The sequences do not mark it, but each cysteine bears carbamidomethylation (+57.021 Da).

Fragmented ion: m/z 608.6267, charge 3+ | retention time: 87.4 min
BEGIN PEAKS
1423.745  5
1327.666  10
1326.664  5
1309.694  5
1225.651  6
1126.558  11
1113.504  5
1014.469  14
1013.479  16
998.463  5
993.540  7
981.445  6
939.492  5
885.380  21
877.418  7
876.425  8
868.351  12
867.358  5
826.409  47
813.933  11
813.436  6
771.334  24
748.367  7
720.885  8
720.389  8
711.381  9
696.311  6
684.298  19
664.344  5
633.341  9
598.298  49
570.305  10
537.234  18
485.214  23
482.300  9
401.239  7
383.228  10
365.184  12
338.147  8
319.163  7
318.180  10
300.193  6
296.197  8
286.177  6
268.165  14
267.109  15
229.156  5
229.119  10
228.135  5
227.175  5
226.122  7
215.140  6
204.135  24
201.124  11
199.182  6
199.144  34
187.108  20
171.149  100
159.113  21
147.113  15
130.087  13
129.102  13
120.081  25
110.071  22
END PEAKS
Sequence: HEAFLLDLNSFGDSMK
Assignment confidence: near certain, 99%
PTMs: none
Chemical formula: C81H122N20O26S
Calculated monoisotopic mass: 1822.8560 Da
Cleavages seen: 12 of 15
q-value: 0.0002
Species: Homo sapiens
Observed mass: 1822.858 Da
Stretches of unproven order: H1-E2, G12-D13, S14-M15
Assignments: Imm-H at 110.071, Imm-F at 120.081, y_1-H2O at 129.102, y_1-NH3 at 130.087, y_1 at 147.113, internal LL-CO at 199.182, internal LD-CO at 201.124, internal LL at 227.175, internal LN at 228.135, internal LD at 229.119, b_2 at 267.109, b_3 at 338.147, y_3 at 365.184, b_4 at 485.214, y_5 at 537.234, a_5 at 570.305, b_5 at 598.298, y_6 at 684.298, b_6 at 711.381, y_7 at 771.334, b_7 at 826.409, y_8-H2O at 867.358, y_8-NH3 at 868.351, y_8 at 885.380, b_8 at 939.492, y_9-NH3 at 981.445, y_9 at 998.463

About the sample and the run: Organism: Homo sapiens. The proteins underwent trypsin digestion. Tandem mass spectra were obtained by HCD.